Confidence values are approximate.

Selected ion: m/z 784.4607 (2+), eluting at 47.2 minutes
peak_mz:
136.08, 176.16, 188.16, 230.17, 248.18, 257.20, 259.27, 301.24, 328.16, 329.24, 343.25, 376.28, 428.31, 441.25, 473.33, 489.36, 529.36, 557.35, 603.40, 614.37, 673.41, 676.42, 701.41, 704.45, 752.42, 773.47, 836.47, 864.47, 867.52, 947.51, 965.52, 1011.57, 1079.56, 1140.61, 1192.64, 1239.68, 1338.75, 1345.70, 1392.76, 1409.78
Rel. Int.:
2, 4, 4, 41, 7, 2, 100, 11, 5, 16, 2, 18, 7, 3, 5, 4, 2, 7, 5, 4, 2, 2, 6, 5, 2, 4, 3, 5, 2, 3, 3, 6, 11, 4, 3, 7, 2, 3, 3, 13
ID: [TMT6plex]-VVEGSYTNIK[TMT6plex] (prob. 99%)
Modified residues: a TMT 6/10/11-plex tag on the N-terminus and a TMT 6/10/11-plex tag on K10; Theoretical neutral mass: 1566.9023 Da; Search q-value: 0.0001; Source protein: 2-C-methyl-D-erythritol 4-phosphate cytidylyltransferase (ispD, Q06755); Position in protein: 200-209; Species: Bacillus subtilis
Peak labels:
136.08: imm Y
230.17: intact tag
301.24: a1
329.24: b1
376.28: y1
428.31: b2
489.36: y2
529.36: a3
557.35: b3
603.40: y3
614.37: b4
673.41: a5
701.41: b5
704.45: y4
836.47: a6
864.47: b6
867.52: y5
947.51: b7-H2O
965.52: b7
1011.57: y7
1079.56: b8
1140.61: y8
1192.64: b9
1239.68: y9

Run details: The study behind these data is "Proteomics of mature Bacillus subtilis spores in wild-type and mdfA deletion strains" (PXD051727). Origin (species): Bacillus subtilis PY79. The sample: strain: PY79; material: mature spores; extract: high pH reversed-phase peptide fraction; fraction: 4. Digestion enzyme: trypsin. The data come from Orbitrap Fusion.